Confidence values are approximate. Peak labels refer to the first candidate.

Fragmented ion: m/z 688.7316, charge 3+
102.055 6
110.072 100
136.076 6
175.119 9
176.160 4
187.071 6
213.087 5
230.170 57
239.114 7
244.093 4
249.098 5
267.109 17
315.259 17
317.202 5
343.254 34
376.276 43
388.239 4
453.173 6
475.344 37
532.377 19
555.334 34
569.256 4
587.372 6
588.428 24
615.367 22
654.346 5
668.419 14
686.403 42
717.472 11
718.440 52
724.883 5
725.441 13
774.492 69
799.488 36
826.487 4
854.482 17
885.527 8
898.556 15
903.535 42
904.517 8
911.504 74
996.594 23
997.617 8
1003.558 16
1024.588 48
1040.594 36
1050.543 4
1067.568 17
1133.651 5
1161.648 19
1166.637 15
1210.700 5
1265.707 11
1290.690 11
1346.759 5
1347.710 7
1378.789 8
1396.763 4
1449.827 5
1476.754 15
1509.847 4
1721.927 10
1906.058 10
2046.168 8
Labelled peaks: y1 +R 175.119; y2 +K[+229.1629] 532.377; y4 +GE 718.440; y7 +YAD 1067.568; y8 +V 1166.637; y9 +V 1265.707; y10 +L 1378.789; y11 +A 1449.827; b1 +[+229.1629]-S 317.202; b2 +A 388.239; b4 +NI 615.367; b5 +A 686.403; b6 +L 799.488; b7 +V 898.556; b8 +V 997.617; b11 +YAD 1346.759; y7-NH3 1050.543; a4 587.372; ADG internal 244.093; imm(E) 102.055; imm(Y) 136.076; tag ion 230.170
Suggested sequence: [+229.1629]-SANIALVVYADGEK[+229.1629]R (very high)
Chemical formula: C86[13C]8H156N22[15N]2O27
Calculated mass: 2063.1781 Da
Explained intensity: 30%
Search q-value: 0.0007
Protein: Large ribosomal subunit protein uL2 (rplB, P60431)
Precursor neutral mass: 2063.173 Da
Stretches of unproven order: N3-I4, Y9-D11, G12-E13
Probable second peptide in the scan: [+229.1629]-LPDIGEGIHEGEIVK[+229.1629]/3 at m/z 688.73, with y1 376.276; y2 475.344; b3 555.334; y3 588.428; b4 668.419; y4 717.472; b5 725.441; y5 774.492; b6 854.482; y6 903.535; b7 911.504; b8 1024.588; y7 1040.594; b9 1161.648; y9 1210.700; b10 1290.690; b11 1347.710; y11 1396.763; b12 1476.754; y12 1509.847; y14 1721.927

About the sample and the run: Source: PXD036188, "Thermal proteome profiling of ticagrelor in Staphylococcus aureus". Taxonomy: Staphylococcus aureus. Recorded for this sample: tmt mix: ticagrelor doses and temperatures (2D thermal proteome profiling). Proteolysis: trypsin. The instrument was Q Exactive.